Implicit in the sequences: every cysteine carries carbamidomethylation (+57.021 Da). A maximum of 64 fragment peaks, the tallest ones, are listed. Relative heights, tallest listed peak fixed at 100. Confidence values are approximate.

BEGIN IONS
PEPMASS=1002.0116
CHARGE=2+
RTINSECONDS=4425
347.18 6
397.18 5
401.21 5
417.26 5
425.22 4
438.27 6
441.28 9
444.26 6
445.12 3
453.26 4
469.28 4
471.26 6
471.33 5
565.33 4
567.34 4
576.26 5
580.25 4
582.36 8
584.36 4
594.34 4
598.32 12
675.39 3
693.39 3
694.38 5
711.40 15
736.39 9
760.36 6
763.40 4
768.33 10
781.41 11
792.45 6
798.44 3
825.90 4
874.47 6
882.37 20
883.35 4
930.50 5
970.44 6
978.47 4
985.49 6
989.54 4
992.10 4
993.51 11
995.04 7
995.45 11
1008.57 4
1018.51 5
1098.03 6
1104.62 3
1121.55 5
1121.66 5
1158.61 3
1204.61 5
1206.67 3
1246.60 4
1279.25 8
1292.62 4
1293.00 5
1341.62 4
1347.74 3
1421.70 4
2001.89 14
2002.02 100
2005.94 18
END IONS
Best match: QLINLESPLINGDGNYSR
Certainty: 65%
Could also be: QLINLESPIINGDGNYSR, probability 25%
These differ only by I and L, which have the same mass.
Peak labels for the first candidate: {"425.22": "y3", "438.27": "internal PLIN", "441.28": "a4", "469.28": "b4", "565.33": "b5-NH3", "582.36": "b5", "693.39": "b6-H2O", "694.38": "b6-NH3", "711.40": "b6", "768.33": "y7", "781.41": "b7-NH3", "798.44": "b7", "882.37": "y8", "993.51": "prec-NH3++", "995.45": "y9", "1008.57": "b9", "1104.62": "b10-NH3", "1121.66": "b10", "1292.62": "y12"}

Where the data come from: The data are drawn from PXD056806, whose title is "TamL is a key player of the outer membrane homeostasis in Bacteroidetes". The sample comes from Flavobacterium johnsoniae. Experimental condition: medium: CYE medium. Enzymatic digestion was performed using trypsin. Instrument used: timsTOF Pro.